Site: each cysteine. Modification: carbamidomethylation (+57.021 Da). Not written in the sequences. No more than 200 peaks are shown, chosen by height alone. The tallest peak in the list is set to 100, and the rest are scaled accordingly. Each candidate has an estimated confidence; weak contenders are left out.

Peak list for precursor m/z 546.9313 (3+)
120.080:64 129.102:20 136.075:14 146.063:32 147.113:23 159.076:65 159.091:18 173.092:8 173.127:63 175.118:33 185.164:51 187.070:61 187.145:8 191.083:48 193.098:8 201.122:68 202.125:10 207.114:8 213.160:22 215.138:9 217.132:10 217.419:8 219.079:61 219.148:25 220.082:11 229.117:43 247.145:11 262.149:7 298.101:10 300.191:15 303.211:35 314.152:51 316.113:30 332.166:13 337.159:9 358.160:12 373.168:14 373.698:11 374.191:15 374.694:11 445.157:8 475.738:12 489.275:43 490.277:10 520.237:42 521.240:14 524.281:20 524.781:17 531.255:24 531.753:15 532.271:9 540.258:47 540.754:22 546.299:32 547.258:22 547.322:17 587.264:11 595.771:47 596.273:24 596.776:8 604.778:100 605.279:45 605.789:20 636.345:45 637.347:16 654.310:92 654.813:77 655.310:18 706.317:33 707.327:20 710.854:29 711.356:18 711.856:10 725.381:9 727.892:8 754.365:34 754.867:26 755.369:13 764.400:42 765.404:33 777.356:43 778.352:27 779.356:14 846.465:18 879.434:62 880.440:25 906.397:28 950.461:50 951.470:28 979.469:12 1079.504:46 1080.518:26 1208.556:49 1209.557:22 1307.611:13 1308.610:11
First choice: MSIVEEADQFGEKR
Conf.: 0.99
Molecular formula: C69H111N19O25S
Error: +0.1 ppm
Explained intensity: 74%
Backbone bonds with an ion: 12 of 13
Taxon: Caenorhabditis elegans
Neutral mass: 1637.772 Da
Annotation: [(604.78, "y10++"), (654.31, "y11++"), (654.81, "y11++ iso1"), (201.12, "int(SI)"), (159.08, "int(AD-CO)"), (120.08, "Imm-F"), (173.13, "int(SI-CO)"), (879.43, "y7"), (219.08, "b2"), (187.07, "int(AD)"), (185.16, "int(IV-CO)"), (314.15, "b3-H2O"), (950.46, "y8"), (1208.56, "y10"), (191.08, "a2"), (540.26, "y9++"), (595.77, "y10-H2O++"), (1079.50, "y9"), (605.28, "y10++ iso1"), (636.35, "y5"), (229.12, "int(VE)"), (489.28, "y4"), (764.40, "y6"), (303.21, "y2"), (754.37, "y13++"), (765.40, "y6 iso1"), (175.12, "y1"), (316.11, "int(EAD)"), (710.85, "y12++"), (951.47, "y8 iso1"), (754.87, "y13++ iso1"), (880.44, "y7 iso1"), (596.27, "y10-H2O++ iso1"), (531.26, "y9-H2O++"), (213.16, "int(IV)"), (1209.56, "y10 iso1"), (711.36, "y12++ iso1"), (655.31, "y11++ iso2"), (637.35, "y5 iso1"), (374.19, "y6-NH3++"), (300.19, "int(SIV)"), (531.75, "y9-H2O++ iso1"), (1307.61, "y11"), (755.37, "y13++ iso2"), (332.17, "b3"), (358.16, "int(VEE)"), (475.74, "y8++"), (1308.61, "y11 iso1"), (373.70, "y6-H2O++"), (220.08, "b2 iso1"), (374.69, "y6-NH3++ iso1"), (711.86, "y12++ iso2"), (298.10, "int(EAD-H2O)"), (202.13, "int(SI) iso1"), (490.28, "y4 iso1"), (596.78, "y10-H2O++ iso2"), (445.16, "int(EEAD)")]

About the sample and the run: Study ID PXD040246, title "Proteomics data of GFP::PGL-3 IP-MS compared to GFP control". In terms of species, the sample is from Caenorhabditis elegans. For digestion, trypsin was used. Spectra from Orbitrap Exploris 480, fragmentation method HCD.